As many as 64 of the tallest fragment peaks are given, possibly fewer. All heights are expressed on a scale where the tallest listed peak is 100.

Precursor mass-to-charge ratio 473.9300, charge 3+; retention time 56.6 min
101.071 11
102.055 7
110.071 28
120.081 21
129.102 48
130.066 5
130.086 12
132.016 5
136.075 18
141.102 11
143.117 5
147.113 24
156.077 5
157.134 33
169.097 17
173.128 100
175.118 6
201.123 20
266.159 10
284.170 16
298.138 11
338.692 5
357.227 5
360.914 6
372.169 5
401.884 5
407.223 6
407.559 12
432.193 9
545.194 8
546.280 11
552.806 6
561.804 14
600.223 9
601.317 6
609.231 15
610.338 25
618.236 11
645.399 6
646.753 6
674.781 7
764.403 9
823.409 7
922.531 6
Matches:
* TVPAEFHQLIHK (0.90)
Mods: none; Elemental formula: C66H102N18O17; Calculated monoisotopic mass: 1418.7670 Da; Mass error: +0.8 ppm; Share of listed intensity explained: 65%; Bond coverage: 5 of 11; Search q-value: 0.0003; Protein: Beta-ketoacyl-[acyl-carrier-protein] synthase III (fabH, A0ABN3Z6N6); Organism: Bacillus atrophaeus
Marked peaks: Imm-Q 101.071 | Imm-E 102.055 | Imm-H 110.071 | Imm-F 120.081 | y1-H2O 129.102 | y1-NH3 130.086 | int. PA-CO 141.102 | y1 147.113 | int. PA 169.097 | a2 173.128 | b2 201.123 | y2-H2O 266.159 | y2 284.170 | int. PAE 298.138 | y10+++ 407.223 | y9-H2O++ 552.806 | y9++ 561.804 | y10-H2O++ 601.317 | y10++ 610.338 | y7 922.531

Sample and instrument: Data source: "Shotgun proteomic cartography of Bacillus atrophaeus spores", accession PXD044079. The origin of the sample is Bacillus atrophaeus ATCC 9372. Shotgun proteomics was used to catalogue the proteome of Bacillus atrophaeus spores, a biological indicator used to test decontamination procedures. Four spore protein samples were analysed. Digested with trypsin. Analysis was carried out on Q Exactive HF.